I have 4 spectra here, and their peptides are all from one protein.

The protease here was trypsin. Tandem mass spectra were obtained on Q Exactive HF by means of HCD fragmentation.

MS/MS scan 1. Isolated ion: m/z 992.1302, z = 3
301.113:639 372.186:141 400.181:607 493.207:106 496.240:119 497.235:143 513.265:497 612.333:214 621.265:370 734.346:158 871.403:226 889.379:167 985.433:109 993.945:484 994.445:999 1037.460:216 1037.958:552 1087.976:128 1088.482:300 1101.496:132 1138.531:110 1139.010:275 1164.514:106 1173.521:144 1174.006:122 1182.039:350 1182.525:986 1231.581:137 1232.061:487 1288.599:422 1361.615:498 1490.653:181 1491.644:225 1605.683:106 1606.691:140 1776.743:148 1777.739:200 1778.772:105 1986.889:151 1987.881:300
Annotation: 493.207 y4, 621.265 y6, 734.346 y7, 871.403 y8, 1101.496 y10, 1361.615 y12, 1490.653 y13, 1605.683 y14, 1776.743 y16, 1986.889 y18, 993.945 y18²⁺, 1037.460 y19²⁺, 1087.976 y20²⁺, 301.113 b3, 400.181 b4, 513.265 b5, 612.333 b6, 985.433 y18-NH3²⁺, 1173.521 y22-NH3²⁺, 496.240 b5-NH3, 372.186 a4, 497.235 int(PLGND), 994.445 y18²⁺ M+1, 1088.482 y20²⁺ M+1, 1491.644 y13 M+1, 1606.691 y14 M+1, 1777.739 y16 M+1, 1987.881 y18 M+1
ID: NADVLVSTTSPLGNDEPYTEHIGAC(cam)GEK, almost certain

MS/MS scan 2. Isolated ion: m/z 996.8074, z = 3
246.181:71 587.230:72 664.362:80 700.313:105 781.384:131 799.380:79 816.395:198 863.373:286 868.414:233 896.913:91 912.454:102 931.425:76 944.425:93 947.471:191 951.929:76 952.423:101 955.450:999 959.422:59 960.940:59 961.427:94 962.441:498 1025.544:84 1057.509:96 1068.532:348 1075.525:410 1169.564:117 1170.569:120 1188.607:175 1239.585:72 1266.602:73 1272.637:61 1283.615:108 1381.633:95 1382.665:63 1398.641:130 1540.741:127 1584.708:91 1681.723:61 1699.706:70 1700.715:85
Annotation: 246.181 y2, 781.384 y6, 868.414 y7, 955.450 y8, 1068.532 y9, 1169.564 y10, 1283.615 y11, 1398.641 y12, 1584.708 y14, 863.373 b8, 962.441 b9, 1075.525 b10, 1188.607 b11, 1266.602 y11-NH3, 1381.633 y12-NH3, 1681.723 y15-H2O, 944.425 b9-H2O, 1057.509 b10-H2O, 587.230 int(PTDGSE), 1170.569 y10 M+1
ID: YPTDGSEIVLLTDGEDNTISSC(cam)FDLVK, almost certain

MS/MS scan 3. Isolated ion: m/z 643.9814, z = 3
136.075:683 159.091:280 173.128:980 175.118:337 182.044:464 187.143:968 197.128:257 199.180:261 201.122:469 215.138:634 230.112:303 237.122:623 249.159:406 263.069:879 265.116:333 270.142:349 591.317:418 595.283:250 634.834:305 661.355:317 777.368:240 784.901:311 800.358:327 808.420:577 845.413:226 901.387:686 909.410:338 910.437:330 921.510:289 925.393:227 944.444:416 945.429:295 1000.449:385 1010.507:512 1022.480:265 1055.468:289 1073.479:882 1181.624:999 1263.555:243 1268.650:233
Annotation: 175.118 y1, 661.355 y6, 808.420 y7, 921.510 y8, 1181.624 y10, 591.317 y10²⁺, 1268.650 y11, 634.834 y11²⁺, 784.901 y14²⁺, 263.069 b2, 945.429 b9-CH4SO, 230.112 int(ATG), 136.075 immonium Y
ID: DM(ox)VTQASPYLFEATGKR, highly likely

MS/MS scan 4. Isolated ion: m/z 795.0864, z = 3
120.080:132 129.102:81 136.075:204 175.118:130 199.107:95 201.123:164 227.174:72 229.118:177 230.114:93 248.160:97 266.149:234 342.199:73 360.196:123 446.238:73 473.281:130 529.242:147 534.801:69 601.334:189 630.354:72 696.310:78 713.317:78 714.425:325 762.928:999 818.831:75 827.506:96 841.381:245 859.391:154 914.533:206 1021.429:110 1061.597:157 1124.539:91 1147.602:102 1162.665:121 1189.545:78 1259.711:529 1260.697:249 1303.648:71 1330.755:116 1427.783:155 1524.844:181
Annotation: 175.118 y1, 360.196 y3, 473.281 y4, 601.334 y5, 714.425 y6, 827.506 y7, 914.533 y8, 1061.597 y9, 1162.665 y10, 1259.711 y11, 630.354 y11²⁺, 1330.755 y12, 1427.783 y13, 1524.844 y14, 762.928 y14²⁺, 230.114 b2, 859.391 b8, 1124.539 b11, 713.317 b7-H2O, 841.381 b8-H2O, 199.107 int(TP), 201.123 int(SL), 227.174 int(LL), 266.149 int(PPA), 529.242 int(PMTAQ), 120.080 immonium F
ID: QTTPMTAQPPAPTFSLLQIGQR, almost certain

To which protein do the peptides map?
Calcium-activated chloride channel regulator 1 (Clca1, Q9D7Z6, Mus musculus).

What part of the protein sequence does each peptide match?
DMVTQASPYLFEATGKR (55-71), NADVLVSTTSPLGNDEPYTEHIGACGEK (101-128), QTTPMTAQPPAPTFSLLQIGQR (285-306), YPTDGSEIVLLTDGEDNTISSCFDLVK (401-427).

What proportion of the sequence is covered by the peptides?
The sequence coverage is 94 of 913 residues, equal to 10%.